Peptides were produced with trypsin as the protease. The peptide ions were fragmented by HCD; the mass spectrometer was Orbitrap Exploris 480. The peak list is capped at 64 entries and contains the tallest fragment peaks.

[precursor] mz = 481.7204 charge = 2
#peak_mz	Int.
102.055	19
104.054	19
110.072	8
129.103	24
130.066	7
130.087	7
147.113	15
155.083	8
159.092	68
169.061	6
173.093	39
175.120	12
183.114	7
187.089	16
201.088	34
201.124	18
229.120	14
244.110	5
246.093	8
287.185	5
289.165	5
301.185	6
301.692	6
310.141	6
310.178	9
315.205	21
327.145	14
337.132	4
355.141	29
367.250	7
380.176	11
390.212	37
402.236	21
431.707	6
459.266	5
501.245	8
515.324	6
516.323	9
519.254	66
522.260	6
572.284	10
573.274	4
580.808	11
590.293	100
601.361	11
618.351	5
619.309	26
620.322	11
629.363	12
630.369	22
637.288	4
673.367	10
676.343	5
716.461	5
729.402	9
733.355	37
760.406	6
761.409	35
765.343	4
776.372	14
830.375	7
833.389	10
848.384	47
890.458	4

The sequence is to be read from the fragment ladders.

The precursor at m/z 481.7204 with charge 2+ has a neutral mass of 961.426 Da.

The y ladder begins at 19.018 (water plus a proton) and is read from the C-terminus:
y1 175.120: +156.102 = R
y2 289.165: +114.045 = N
y3 390.212: +101.047 = T
y4 519.254: +129.042 = E
y5 590.293: +71.039 = A
y6 776.372: +186.079 = W
y7 833.389: +57.017 = G
From the final y ion to the full peptide (MH+): 129.04 = E

The matching sequence is EGWAETNR, which has a calculated mass of 961.425 Da.

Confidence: very strong
Annotation:
  175.120 y1
  289.165 y2
  390.212 y3
  519.254 y4
  590.293 y5
  776.372 y6
  833.389 y7
  501.245 y4-H2O
  572.284 y5-H2O
  380.176 y6-NH3^2
  169.061 b2-H2O
  355.141 b3-H2O
  102.055 a1
  159.092 imm W